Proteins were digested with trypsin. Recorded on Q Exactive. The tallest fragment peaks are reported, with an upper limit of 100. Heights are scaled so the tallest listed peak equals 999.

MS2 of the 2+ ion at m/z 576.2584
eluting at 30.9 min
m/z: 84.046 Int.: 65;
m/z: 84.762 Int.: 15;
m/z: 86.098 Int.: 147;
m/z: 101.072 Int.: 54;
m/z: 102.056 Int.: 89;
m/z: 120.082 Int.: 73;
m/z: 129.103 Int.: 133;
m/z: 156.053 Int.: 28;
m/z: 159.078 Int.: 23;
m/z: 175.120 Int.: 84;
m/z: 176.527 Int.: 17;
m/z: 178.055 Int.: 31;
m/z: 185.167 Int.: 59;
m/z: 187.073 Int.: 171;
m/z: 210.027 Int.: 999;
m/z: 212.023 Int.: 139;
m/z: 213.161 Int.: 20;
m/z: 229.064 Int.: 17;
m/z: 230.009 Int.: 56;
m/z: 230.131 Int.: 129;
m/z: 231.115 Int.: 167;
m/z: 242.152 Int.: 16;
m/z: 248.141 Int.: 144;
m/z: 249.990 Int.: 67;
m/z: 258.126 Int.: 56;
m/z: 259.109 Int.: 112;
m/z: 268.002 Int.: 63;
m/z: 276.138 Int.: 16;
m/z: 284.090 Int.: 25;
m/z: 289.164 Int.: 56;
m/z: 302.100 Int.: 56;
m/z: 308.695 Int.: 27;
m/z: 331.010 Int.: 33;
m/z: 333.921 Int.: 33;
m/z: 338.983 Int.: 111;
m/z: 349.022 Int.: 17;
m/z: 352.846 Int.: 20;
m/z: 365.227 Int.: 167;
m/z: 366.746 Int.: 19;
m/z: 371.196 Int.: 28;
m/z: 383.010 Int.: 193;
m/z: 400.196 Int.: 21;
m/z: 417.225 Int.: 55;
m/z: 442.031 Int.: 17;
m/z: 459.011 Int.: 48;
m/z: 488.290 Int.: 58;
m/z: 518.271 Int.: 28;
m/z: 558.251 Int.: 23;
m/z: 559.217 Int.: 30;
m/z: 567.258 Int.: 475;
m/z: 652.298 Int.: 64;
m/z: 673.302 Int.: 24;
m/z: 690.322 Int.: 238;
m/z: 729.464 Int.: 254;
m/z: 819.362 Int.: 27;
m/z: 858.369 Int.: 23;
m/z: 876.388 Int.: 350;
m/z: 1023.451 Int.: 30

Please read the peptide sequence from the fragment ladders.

With a charge of 2+, the precursor at m/z 576.2584 amounts to 1150.502 Da as a neutral molecule.

The y ions, taken from the C-terminus, build up from water plus a proton (19.018):
y1 175.120: +156.102 = R
y2 289.164: +114.044 = N
y3 417.225: +128.061 = Q
y4 518.271: +101.046 = T
y6 690.322: +172.051 = possibly D + G (order not shown)
y7 819.362: +129.040 = E
y8 876.388: +57.026 = G
y9 1023.451: +147.063 = F
MH+ exceeds the last y ion by 128.06, corresponding to Q

That gives QFGE[gap 172.051]TQNR; these steps do not settle the rest.

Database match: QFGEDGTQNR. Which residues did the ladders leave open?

DG weighs 172.048, for the gap of 172.051.
Whole peptide: calculated 1150.500 Da, measured 1150.502.

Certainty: 0.99
Interpreted peaks:
mz,ion
567.26,prec-H2O(2+)
876.39,y8
690.32,y6
248.14,a2
259.11,b2-NH3
102.06,imm E
175.12,y1
120.08,imm F
84.05,imm E-H2O
258.13,b2-H2O
302.10,int GED
289.16,y2
417.23,y3
101.07,a1
559.22,b5-H2O
1023.45,y9
518.27,y4
819.36,y7
284.09,int GED-H2O
673.30,y6-NH3
858.37,y8-H2O
400.20,y3-NH3
276.14,b2